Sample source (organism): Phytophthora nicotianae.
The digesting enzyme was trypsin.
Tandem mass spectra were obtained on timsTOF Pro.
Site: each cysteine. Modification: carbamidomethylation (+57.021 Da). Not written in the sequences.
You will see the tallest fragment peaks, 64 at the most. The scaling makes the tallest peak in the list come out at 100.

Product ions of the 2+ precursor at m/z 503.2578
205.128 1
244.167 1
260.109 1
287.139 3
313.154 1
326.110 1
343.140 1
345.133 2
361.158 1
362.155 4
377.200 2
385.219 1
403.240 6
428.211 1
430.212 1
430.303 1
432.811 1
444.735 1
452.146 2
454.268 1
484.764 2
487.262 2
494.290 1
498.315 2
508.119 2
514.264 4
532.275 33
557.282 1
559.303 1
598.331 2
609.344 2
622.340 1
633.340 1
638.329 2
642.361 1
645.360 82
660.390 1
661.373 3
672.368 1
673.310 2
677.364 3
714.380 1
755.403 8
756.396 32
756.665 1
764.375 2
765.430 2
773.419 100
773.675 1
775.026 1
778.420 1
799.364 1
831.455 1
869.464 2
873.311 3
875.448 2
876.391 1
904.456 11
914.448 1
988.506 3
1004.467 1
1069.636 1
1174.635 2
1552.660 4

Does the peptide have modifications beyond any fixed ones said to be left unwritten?
No, none.

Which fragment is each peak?
260.11 (int MQ); 287.14 (y2-NH3); 361.16 (b3); 385.22 (y3-H2O); 514.26 (y4-H2O); 532.28 (y4); 645.36 (y5); 755.40 (y6-H2O); 756.40 (y6-NH3); 773.42 (y6); 904.46 (y7)

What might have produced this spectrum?
TMQLEVER (0.99)

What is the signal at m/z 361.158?
mz=361.158; ion=b3; description=the first 3 residues (TMQ), charge 1+